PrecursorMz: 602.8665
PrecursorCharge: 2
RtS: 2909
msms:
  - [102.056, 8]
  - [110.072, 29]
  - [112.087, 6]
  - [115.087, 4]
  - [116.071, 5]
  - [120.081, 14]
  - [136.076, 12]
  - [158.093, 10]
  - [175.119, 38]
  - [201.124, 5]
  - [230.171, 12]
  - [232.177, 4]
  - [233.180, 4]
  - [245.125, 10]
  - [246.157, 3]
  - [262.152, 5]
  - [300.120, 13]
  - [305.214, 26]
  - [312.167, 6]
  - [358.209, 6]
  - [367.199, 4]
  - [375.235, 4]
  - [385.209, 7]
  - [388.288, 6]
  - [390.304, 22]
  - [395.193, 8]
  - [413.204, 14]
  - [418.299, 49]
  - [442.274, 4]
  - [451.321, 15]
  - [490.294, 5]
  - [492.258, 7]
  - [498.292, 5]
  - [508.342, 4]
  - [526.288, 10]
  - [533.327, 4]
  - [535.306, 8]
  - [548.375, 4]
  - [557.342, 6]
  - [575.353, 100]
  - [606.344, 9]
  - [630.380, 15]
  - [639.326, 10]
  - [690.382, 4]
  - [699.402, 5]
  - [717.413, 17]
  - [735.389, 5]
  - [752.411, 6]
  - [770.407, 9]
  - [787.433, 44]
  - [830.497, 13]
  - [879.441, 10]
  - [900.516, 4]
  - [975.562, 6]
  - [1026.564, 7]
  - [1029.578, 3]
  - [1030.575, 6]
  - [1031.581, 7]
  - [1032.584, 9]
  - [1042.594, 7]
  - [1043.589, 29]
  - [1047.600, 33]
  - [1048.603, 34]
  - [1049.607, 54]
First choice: (tmtpro)-IPDSIISR - confident, 99%
Modified residues: a TMTpro tag on the N-terminus; Formula: C47[13C]7H94N12[15N]2O16; Matched intensity: 50%; Cleavages seen: 7 of 7; Organism: Mus musculus; Measured neutral mass: 1203.718 Da; Stretches of unproven order: none
Ions assigned:
- y1 +R, 175.119
- y2 +S, 262.152
- y3 +I, 375.235
- y5 +SI, 575.353
- y6 +D, 690.382
- y7 +P, 787.433
- b1 +(tmtpro)-I, 418.299
- b3 +PD, 630.380
- b4 +S, 717.413
- b5 +I, 830.497
- y1-NH3, 158.093
- y2-NH3, 245.125
- y3-NH3, 358.209
- y5-H2O, 557.342
- y7-NH3, 770.407
- b4-H2O, 699.402
- a1, 390.304
- internal SI, 201.124
- internal PDS, 300.120
- internal PDSI, 413.204
- internal PDSII, 526.288
- R-NH3 immonium, 112.087
- whole tag, 305.214

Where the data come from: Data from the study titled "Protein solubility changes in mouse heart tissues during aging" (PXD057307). This sample is of Mus musculus origin. Conditions of this sample: material: heart tissue; fraction: 40. Proteins were digested with trypsin. These are HCD spectra acquired on Q Exactive HF.